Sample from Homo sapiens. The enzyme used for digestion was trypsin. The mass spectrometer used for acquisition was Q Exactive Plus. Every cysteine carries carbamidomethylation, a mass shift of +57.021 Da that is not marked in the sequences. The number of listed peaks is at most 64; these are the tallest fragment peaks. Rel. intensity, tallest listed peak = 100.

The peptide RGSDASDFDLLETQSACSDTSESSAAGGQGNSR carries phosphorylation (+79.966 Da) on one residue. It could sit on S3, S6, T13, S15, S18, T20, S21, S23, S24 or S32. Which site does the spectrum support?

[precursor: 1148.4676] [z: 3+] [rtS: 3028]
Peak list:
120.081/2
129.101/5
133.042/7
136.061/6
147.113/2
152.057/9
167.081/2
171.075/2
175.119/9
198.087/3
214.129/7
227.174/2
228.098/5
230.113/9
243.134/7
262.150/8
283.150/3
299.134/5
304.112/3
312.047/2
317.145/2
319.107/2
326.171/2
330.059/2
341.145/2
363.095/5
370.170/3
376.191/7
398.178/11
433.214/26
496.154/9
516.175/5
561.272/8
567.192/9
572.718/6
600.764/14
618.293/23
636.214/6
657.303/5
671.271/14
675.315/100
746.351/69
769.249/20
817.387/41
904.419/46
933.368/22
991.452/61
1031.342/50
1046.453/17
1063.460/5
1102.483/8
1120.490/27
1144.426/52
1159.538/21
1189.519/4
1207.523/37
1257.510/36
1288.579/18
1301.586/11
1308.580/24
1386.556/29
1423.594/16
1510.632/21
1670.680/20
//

The site that agrees with b4 at 496.154 and b5 at 567.192 is S3 and not S6. Compatible with b9 at 1031.342, b10 at 1144.426 and b11 at 1257.510: S3. Not compatible: T13. Judged by b9 at 1031.342, b10 at 1144.426 and b11 at 1257.510, the fit is to S3 and not to S15. It sits on S3: RGS[+79.9663]DASDFDLLETQSACSDTSESSAAGGQGNSR.

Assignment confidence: 99%
Assigned peaks: [(120.081, "imm F"), (133.042, "imm C(cam)"), (175.119, "y1"), (214.129, "b2"), (227.174, "internal-LL"), (230.113, "internal-TQ"), (243.134, "internal-LE"), (262.150, "y2"), (283.150, "b3-H3PO4"), (299.134, "internal-TQS-H2O"), (304.112, "internal-SDT"), (317.145, "internal-TQS"), (319.107, "internal-SAC"), (363.095, "internal-CSD"), (376.191, "y3"), (398.178, "b4-H3PO4"), (433.214, "y4"), (496.154, "b4"), (516.175, "b9^2"), (561.272, "y5"), (567.192, "b5"), (572.718, "b10^2"), (618.293, "y6"), (636.214, "b6-H2O"), (657.303, "y7-H2O"), (671.271, "b7-H3PO4"), (675.315, "y7"), (746.351, "y8"), (769.249, "b7"), (817.387, "y9"), (904.419, "y10"), (933.368, "b9-H3PO4"), (991.452, "y11"), (1031.342, "b9"), (1046.453, "b10-H3PO4"), (1102.483, "y12-H2O"), (1120.490, "y12"), (1144.426, "b10"), (1159.538, "b11-H3PO4"), (1189.519, "y13-H2O"), (1207.523, "y13"), (1257.510, "b11"), (1288.579, "b12-H3PO4"), (1308.580, "y14"), (1386.556, "b12"), (1423.594, "y15"), (1510.632, "y16")]